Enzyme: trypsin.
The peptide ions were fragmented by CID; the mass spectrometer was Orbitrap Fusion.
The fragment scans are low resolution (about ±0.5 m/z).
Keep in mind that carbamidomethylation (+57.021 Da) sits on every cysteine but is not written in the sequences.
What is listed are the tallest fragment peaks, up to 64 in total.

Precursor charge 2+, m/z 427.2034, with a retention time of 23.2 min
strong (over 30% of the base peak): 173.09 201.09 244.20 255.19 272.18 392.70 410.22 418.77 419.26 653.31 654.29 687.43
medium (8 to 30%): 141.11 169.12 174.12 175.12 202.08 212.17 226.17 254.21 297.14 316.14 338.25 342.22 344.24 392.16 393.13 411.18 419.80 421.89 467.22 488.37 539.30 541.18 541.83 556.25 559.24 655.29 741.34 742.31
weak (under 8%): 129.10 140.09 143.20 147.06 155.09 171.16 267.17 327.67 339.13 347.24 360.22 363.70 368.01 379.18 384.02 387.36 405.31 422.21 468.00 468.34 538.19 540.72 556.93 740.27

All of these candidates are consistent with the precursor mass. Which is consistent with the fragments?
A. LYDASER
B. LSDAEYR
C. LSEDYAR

B fits best.

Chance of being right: 99%
Fragment matches: [(173.09, "a2"), (175.12, "y1"), (201.09, "b2"), (316.14, "b3"), (338.25, "y2"), (387.36, "b4"), (467.22, "y3"), (538.19, "y4"), (653.31, "y5"), (740.27, "y6")]